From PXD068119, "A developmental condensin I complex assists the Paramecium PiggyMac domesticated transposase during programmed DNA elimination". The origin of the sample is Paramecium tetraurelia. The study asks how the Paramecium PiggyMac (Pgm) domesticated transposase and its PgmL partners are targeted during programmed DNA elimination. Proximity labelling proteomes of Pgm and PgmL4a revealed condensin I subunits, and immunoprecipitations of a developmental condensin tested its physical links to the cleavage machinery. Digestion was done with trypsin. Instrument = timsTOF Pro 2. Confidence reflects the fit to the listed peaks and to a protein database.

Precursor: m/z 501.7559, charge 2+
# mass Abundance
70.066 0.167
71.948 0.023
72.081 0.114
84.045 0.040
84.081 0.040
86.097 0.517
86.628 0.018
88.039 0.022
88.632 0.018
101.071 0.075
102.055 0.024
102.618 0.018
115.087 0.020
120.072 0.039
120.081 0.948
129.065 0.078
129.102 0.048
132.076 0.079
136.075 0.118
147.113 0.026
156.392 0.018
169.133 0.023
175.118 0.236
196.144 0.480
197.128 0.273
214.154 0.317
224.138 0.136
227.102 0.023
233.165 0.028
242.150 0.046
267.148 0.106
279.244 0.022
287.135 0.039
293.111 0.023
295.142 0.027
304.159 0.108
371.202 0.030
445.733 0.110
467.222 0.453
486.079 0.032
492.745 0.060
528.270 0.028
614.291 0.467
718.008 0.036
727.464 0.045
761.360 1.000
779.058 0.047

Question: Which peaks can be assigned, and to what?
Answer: 175.118 y1 +R; 304.159 y2 +E; 467.222 y3 +Y; 614.291 y4 +F; 761.360 y5 +F; 242.150 b2 +QI; 287.135 y2-NH3; 224.138 b2-H2O; 371.202 b3-H2O; 101.071 a1; 214.154 a2; 492.745 prec-H2O++; 267.148 internal FF-CO; 293.111 internal YE; 295.142 internal FF; 84.045 immonium E-H2O; 86.097 immonium L/I; 102.055 immonium E; 120.081 immonium F; 136.075 immonium Y

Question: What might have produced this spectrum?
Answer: QIFFYER 0.99

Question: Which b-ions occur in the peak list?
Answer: b2.

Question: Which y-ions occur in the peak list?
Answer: y1, y2, y3, y4 and y5.